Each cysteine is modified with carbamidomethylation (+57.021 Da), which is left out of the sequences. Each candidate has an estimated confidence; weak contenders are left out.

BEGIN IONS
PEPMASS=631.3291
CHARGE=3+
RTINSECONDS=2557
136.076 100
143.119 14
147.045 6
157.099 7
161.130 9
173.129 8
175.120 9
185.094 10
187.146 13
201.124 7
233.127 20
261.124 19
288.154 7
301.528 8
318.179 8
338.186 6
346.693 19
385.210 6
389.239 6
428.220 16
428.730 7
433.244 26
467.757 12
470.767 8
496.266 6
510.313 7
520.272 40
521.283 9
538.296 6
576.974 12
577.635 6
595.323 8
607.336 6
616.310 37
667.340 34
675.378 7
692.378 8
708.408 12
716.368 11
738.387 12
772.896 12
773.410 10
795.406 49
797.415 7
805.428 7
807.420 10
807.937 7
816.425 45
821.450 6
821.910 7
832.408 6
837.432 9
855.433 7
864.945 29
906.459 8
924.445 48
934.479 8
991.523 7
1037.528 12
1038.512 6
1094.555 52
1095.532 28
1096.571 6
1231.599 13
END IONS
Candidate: no confident match

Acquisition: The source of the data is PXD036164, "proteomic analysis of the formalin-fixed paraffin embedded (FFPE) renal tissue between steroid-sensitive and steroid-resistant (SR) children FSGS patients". Derived from Homo sapiens. Conditions of this sample: material: kidney biopsy, formalin-fixed paraffin-embedded; clinical group: focal segmental glomerulosclerosis (children). The peptides come from proteins digested with trypsin. Note that the data were acquired on Q Exactive HF with HCD fragmentation.